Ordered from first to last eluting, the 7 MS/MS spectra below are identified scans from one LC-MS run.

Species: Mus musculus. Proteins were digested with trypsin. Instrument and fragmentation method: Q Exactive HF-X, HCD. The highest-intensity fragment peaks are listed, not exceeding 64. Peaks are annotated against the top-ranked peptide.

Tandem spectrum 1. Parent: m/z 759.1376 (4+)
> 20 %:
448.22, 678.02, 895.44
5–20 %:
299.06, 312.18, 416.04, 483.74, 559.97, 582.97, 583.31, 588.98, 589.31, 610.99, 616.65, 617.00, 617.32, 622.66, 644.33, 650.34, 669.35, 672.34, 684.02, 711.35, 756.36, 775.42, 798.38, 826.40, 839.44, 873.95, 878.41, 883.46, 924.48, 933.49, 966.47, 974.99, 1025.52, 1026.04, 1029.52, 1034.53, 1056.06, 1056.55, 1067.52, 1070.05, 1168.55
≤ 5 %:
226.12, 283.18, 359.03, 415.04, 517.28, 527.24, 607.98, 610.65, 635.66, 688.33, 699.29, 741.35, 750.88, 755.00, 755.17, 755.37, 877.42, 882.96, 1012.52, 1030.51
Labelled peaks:
312.18 → y(2) +HR
711.35 → y(6)
798.38 → y(7) +S
895.44 → y(8) +P
448.22 → y(8)²⁺
966.47 → y(9) +A
483.74 → y(9)²⁺
1067.52 → y(10) +T
1168.55 → y(11) +T
775.42 → b(14)²⁺
517.28 → b(14)³⁺
839.44 → b(15)²⁺ +Q
559.97 → b(15)³⁺
882.96 → b(16)²⁺ +S
588.98 → b(16)³⁺
933.49 → b(17)²⁺ +T
622.66 → b(17)³⁺
1034.53 → b(19)²⁺ +TT
1070.05 → b(20)²⁺ +A
877.42 → y(8)-H2O
878.41 → y(8)-NH3
873.95 → b(16)-H2O²⁺
924.48 → b(17)-H2O²⁺
974.99 → b(18)-H2O²⁺
1025.52 → b(19)-H2O²⁺
589.31 → b(16)³⁺ isotope
Candidates, best first:
  RPALHPLHRGLGEDQSTTTAPSNGVEHR (90%)
Precursor mass error: -2.5 ppm
Matched intensity: 54%

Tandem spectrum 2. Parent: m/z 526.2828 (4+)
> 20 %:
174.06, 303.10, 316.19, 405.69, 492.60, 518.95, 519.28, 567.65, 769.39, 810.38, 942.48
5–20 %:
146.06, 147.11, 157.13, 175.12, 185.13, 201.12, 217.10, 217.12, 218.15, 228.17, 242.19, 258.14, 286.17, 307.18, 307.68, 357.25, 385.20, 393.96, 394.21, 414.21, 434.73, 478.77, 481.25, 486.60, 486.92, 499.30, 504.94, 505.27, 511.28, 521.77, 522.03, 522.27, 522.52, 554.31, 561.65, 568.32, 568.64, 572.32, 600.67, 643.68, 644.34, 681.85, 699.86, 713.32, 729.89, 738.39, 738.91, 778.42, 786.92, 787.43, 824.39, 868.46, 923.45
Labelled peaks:
175.12 → y(1) +R
316.19 → y(5)²⁺
738.39 → y(13)²⁺
492.60 → y(13)³⁺
786.92 → y(14)²⁺ +P
567.65 → y(15)³⁺ +K
600.67 → y(16)³⁺ +V
643.68 → y(17)³⁺ +E
174.06 → b(1) +[+42.0106]-M
303.10 → b(2) +E
307.18 → y(5)-H2O²⁺
307.68 → y(5)-NH3²⁺
729.89 → y(13)-NH3²⁺
778.42 → y(14)-NH3²⁺
146.06 → a(1)
521.77 → precursor-H2O⁴⁺
522.03 → precursor-NH3⁴⁺
Candidates, best first:
  [+42.0106]-MEVKPPPGRPQPDSGRRR (90%)
Precursor mass error: +2.7 ppm
Matched intensity: 32%

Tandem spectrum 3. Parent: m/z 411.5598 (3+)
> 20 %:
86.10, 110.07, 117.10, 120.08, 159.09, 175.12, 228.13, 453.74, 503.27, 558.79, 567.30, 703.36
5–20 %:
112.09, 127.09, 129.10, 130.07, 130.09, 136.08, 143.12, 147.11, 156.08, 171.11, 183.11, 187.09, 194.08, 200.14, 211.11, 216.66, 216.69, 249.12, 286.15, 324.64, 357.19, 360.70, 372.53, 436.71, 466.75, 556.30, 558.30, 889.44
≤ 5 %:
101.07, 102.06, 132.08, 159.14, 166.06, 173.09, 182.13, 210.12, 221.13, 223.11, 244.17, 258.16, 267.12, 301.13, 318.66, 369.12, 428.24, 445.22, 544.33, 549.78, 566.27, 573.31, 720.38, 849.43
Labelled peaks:
175.12 → y(1) +R
720.38 → y(5)
360.70 → y(5)²⁺
453.74 → y(6)²⁺ +W
503.27 → y(7)²⁺ +V
567.30 → y(8)²⁺ +Q
228.13 → b(2) +VQ
428.24 → y(3)-NH3
556.30 → y(4)-NH3
703.36 → y(5)-NH3
889.44 → y(6)-NH3
445.22 → y(6)-NH3²⁺
558.79 → y(8)-NH3²⁺
210.12 → b(2)-H2O
211.11 → b(2)-NH3
200.14 → a(2)
286.15 → VW internal
101.07 → imm(Q)
112.09 → imm(R-NH3)
120.08 → imm(F)
159.09 → imm(W)
Candidates, best first:
  VQVWFQNRR (99%)
Precursor mass error: +0.1 ppm
Matched intensity: 58%

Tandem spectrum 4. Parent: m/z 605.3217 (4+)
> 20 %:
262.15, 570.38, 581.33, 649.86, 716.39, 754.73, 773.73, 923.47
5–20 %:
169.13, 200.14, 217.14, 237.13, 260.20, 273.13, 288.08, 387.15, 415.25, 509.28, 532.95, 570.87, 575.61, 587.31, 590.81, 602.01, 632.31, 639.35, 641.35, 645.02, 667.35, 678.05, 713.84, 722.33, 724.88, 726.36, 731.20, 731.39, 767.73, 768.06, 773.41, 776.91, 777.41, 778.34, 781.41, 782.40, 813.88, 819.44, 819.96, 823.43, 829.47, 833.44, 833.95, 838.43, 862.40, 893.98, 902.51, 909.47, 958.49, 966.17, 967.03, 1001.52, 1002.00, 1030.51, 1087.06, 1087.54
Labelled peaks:
260.20 → y(2) +IK
570.38 → y(10)²⁺
902.51 → y(16)²⁺
602.01 → y(16)³⁺
967.03 → y(17)²⁺ +E
645.02 → y(17)³⁺
678.05 → y(18)³⁺ +V
716.39 → y(19)³⁺ +D
754.73 → y(20)³⁺ +D
773.73 → y(21)³⁺ +G
387.15 → b(4)
819.96 → y(15)-H2O²⁺
893.98 → y(16)-NH3²⁺
288.08 → GDD internal
Candidates, best first:
  VGDDVEFEVSSDRRTGKPIAIK (90%)
Precursor mass error: +1.1 ppm
Matched intensity: 32%

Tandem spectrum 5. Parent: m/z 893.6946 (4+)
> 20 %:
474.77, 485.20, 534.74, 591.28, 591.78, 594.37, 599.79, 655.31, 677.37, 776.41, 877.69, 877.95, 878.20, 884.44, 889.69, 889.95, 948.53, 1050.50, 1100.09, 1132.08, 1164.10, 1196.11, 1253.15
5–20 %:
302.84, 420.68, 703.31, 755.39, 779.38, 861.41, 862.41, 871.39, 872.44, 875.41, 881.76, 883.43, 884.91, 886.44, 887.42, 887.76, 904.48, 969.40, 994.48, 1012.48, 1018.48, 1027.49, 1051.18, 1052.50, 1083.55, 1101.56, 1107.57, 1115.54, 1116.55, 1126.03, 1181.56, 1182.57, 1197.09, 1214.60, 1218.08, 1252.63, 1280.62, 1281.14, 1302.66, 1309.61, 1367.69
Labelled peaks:
883.43 → y(16)²⁺
1083.55 → y(20)²⁺
1132.08 → y(21)²⁺ +P
1196.11 → y(22)²⁺ +Q
703.31 → b(6)
420.68 → b(7)²⁺ +H
969.40 → b(8) +E
485.20 → b(8)²⁺
534.74 → b(9)²⁺ +V
1181.56 → b(10) +L
591.28 → b(10)²⁺
1309.61 → b(11) +Q
655.31 → b(11)²⁺
877.69 → precursor-CH4SO⁴⁺
877.95 → precursor-CH4SO⁴⁺ isotope
878.20 → precursor-CH4SO⁴⁺ 2nd isotope
Candidates, best first:
  REDQSSHEVLQPLLSSSEGRPFRLGTGANM[+15.9949]EK (90%)
Precursor mass error: +0.2 ppm
Matched intensity: 40%

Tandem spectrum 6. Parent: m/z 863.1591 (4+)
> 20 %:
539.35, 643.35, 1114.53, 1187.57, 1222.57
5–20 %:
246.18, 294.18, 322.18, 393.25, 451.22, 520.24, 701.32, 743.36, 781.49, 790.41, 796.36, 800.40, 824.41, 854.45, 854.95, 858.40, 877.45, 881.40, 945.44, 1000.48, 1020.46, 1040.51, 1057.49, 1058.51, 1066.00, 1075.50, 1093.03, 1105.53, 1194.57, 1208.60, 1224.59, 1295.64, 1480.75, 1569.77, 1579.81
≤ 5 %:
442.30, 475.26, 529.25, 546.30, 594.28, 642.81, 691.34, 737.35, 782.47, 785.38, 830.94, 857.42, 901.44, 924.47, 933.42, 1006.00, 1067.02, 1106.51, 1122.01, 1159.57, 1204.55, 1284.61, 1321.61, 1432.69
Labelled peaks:
475.26 → y(4)
546.30 → y(5) +A
643.35 → y(6) +P
322.18 → y(6)²⁺
790.41 → y(7) +F
877.45 → y(8) +S
1040.51 → y(9) +Y
1208.60 → y(11) +PA
1295.64 → y(12) +S
1432.69 → y(13) +H
1569.77 → y(14) +H
785.38 → y(14)²⁺
1000.48 → y(18)²⁺
1066.00 → y(19)²⁺ +M
1114.53 → y(20)²⁺ +P
743.36 → y(20)³⁺
701.32 → b(6)
800.40 → b(7) +V
901.44 → b(8) +T
451.22 → b(8)²⁺
1075.50 → b(10) +SS
1222.57 → b(11) +F
858.40 → b(23)³⁺
1105.53 → y(20)-H2O²⁺
1057.49 → b(10)-H2O
529.25 → b(10)-H2O²⁺
1204.55 → b(11)-H2O
1321.61 → b(24)-H2O²⁺
1194.57 → a(11)
Candidates, best first:
  SENRVDVTSSFPMTETVHHSPAYSFPAATQR (99%)
Precursor mass error: -1.0 ppm
Matched intensity: 42%
Probable second peptide in the scan: RWIGSETDLEPPVVK/2 at m/z 863.46, with y(2) 246.18, y(4) 442.30, y(5) 539.35, b(8) 945.44, b(10) 1187.57, b(11) 1284.61, b(13) 1480.75, b(14) 1579.81

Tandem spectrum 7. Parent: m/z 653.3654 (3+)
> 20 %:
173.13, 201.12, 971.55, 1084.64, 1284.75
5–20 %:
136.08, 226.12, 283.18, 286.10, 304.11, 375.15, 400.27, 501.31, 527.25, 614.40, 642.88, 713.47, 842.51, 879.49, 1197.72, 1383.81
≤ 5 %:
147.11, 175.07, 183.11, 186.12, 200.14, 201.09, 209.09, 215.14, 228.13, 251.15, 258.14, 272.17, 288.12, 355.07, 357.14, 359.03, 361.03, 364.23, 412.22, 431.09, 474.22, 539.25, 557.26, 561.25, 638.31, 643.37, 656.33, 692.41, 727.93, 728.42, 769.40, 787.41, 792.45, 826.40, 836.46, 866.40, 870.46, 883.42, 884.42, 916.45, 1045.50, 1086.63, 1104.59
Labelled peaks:
147.11 → y(1) +K
400.27 → y(3) +PR
501.31 → y(4) +T
614.40 → y(5) +I
713.47 → y(6) +V
842.51 → y(7) +E
971.55 → y(8) +E
1084.64 → y(9) +L
1197.72 → y(10) +L
1284.75 → y(11) +S
642.88 → y(11)²⁺
1383.81 → y(12) +V
692.41 → y(12)²⁺
727.93 → y(13)²⁺ +A
792.45 → y(14)²⁺ +E
879.49 → y(16)²⁺ +SS
201.12 → b(2) +TV
183.11 → b(2)-H2O
557.26 → b(6)-H2O
656.33 → b(7)-H2O
173.13 → a(2)
175.07 → SS internal
201.09 → EA internal
215.14 → IT internal
258.14 → AVS internal
286.10 → SSE-H2O internal
288.12 → SEA internal
304.11 → SSE internal
375.15 → SSEA internal
728.42 → y(13)²⁺ isotope
Candidates, best first:
  TVSSEAVSLLEEVITPRK (99%)
Precursor mass error: +0.6 ppm
Matched intensity: 76%